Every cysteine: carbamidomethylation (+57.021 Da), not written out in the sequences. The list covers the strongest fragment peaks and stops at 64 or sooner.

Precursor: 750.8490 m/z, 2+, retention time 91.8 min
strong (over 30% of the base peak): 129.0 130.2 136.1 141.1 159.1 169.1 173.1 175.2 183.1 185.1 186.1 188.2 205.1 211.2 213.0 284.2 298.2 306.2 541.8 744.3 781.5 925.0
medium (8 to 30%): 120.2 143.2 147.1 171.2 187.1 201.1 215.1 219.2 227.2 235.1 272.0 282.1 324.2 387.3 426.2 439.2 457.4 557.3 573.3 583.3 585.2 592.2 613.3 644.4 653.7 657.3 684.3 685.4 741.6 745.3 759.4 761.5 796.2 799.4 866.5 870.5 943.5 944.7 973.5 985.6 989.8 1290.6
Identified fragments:
y1 +W	205.1
y2 +T	306.2
y5 +HWD	744.3
y10	1290.6
b2 +LP	211.2
b3 +A	282.1
a2	183.1
imm. F	120.2
imm. W	159.1
First choice: LPAEQFAHWDTW
Match probability: 0.90
Modifications: none
Molecular formula: C72H93N17O19
Mass error: +0.1 ppm
Intensity explained: 20%
Bond coverage: 5 of 11
Protein: Nitroreductase (MSMEI_1596, I7G631)
Protein positions: 202-213
Organism: Mycolicibacterium smegmatis
Order taken from the database: L1-P2, E4-A7, H8-D10

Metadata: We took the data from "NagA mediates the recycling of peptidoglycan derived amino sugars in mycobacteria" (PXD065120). The sample material stems from Mycolicibacterium smegmatis. Sample details: material: whole cells; medium: Middlebrook 7H9; time: mid-exponential phase (OD600 0.8); genotype: wild type. For digestion, trypsin was used. Instrument: Orbitrap Fusion. Fragment tolerance: 0.5 m/z.